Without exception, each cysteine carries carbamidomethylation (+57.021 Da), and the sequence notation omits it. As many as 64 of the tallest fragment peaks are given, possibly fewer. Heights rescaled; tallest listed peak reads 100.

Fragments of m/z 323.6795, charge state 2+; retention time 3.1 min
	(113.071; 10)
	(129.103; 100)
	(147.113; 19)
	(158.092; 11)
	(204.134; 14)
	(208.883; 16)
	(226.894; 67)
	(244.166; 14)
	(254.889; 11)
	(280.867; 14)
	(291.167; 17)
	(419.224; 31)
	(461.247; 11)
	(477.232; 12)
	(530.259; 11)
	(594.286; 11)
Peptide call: VQGASGK
Estimated confidence: confident
Modified residues: none
Matched intensity: 52%
Bond coverage: 4 of 6
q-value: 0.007
Protein: RNA-binding protein 25 (RBM25, P49756)
Organism: Homo sapiens
Precursor neutral mass: 645.344 Da
Order not fixed by the main ion series: V1-Q2, G3-A4
Explained peaks:
  129.103 y(1)-H2O
  147.113 y(1)
  204.134 y(2)
  291.167 y(3)
  419.224 y(5)
  530.259 y(6)-NH3

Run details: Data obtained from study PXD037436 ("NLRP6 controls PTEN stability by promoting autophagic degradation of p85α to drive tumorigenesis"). Species sampled: Homo sapiens. Sample conditions: treatment: Flag-p85α plasmid transfection; extract: anti-Flag immunoprecipitation, SDS-PAGE in-gel digest. Digestion enzyme: trypsin. Fragment spectra were generated by HCD and measured on Q Exactive.